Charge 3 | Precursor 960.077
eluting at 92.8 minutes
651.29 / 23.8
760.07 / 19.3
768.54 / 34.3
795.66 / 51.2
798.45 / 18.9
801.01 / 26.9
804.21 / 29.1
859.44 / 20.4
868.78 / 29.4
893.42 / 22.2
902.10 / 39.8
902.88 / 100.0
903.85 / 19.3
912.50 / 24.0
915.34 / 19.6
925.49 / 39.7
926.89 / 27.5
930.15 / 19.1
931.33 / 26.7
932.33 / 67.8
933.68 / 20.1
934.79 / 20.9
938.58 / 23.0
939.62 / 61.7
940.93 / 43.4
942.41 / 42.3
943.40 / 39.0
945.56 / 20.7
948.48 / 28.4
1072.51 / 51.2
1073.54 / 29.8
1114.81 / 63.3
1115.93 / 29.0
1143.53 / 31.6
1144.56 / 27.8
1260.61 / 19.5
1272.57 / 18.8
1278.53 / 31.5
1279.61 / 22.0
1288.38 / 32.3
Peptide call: GTGGDSGPEEDYLSLGAEAC[Carbamidomethyl]NFMQSSAK 90%
Calculated mass: 2877.2069 Da; Share of listed intensity explained: 40%; Protein match: Synaptopodin-2 (Synpo2, Q91YE8); Species: Mus musculus; Residues whose order the peaks leave open: G1-L13, S14-G16, M23-K28
Peak assignments:
- y6, 651.29
- b16++, 768.54
- y7, 798.45
- y15++, 801.01
- b17++, 804.21
- b18-H2O++ or a10, 859.44
- b18++, 868.78
- y8, 912.50
- y17-H2O++, 930.15
- y9, 1072.51
- y9 iso1, 1073.54
- b22++, 1114.81
- y10, 1143.53
- y10 iso1, 1144.56
- b13-H2O, 1260.61
- y11, 1272.57
- b13, 1278.53
- b13 iso1, 1279.61

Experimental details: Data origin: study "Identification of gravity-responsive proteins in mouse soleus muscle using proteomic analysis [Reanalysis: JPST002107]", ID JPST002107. Sampled organism(s): Mus musculus. Sample details: strain: C57BL/6J; material: soleus muscle; treatment: hindlimb unloading. The sample was digested using trypsin. The mass spectrometer was LTQ Orbitrap Elite. Fragments were measured at unit resolution, so match them within 0.5 m/z.